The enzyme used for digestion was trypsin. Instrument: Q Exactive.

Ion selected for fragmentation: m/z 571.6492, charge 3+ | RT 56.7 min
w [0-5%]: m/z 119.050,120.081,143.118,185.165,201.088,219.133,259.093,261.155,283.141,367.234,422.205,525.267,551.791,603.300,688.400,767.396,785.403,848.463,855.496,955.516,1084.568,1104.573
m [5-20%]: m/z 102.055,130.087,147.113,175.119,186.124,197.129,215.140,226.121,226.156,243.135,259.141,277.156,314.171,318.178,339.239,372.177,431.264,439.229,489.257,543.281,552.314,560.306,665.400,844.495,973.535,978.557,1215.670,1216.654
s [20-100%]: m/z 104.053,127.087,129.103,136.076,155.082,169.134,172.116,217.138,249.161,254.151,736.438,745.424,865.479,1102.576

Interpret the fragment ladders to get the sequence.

Precursor: m/z 571.6492; charge: 3+; neutral mass: 1711.926 Da.

Starting from water plus a proton (19.018), the y series reads from the C-terminus:
y1 147.113: +128.095 = K
y2 261.155: +114.042 = N
y3 318.178: +57.023 = G
y4 431.264: +113.086 = L/I
y5 560.306: +129.042 = E
y6 688.400: +128.094 = K
y7 745.424: +57.024 = G
y8 844.495: +99.071 = V
y9 973.535: +129.040 = E
y10 1102.576: +129.041 = E
y11 1215.670: +113.094 = L/I
Going from the last y ion to the whole peptide (MH+): 497.26 = a gap that this step does not resolve

What the steps support is [gap 497.26]LEEVGKELGNK; they leave the rest open. L stands for leucine or isoleucine, which have the same mass.

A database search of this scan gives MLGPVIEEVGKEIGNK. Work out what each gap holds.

- MLGPV: calculated 497.267, observed 497.26
The peptide's calculated mass is 1711.918 Da.

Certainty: very high
Marked peaks: imm. E 102.055, imm. M 104.053, y1-H2O 129.103, y1-NH3 130.087, y1 147.113, a2 217.138, int. GPV 254.151, y2 261.155, y3 318.178, int. LGPV 367.234, int. IEE 372.177, y4 431.264, y5-NH3 543.281, y10++ 551.791, y5 560.306, y6 688.400, y7 745.424, y8 844.495, y9-H2O 955.516, y9 973.535, y10-H2O 1084.568, y10 1102.576, y11 1215.670
Probably co-isolated: YLEALLYTR (2+), giving y1 175.119, b2 277.156, y3 439.229, y4 552.314, y5 665.400, y6 736.438, y7 865.479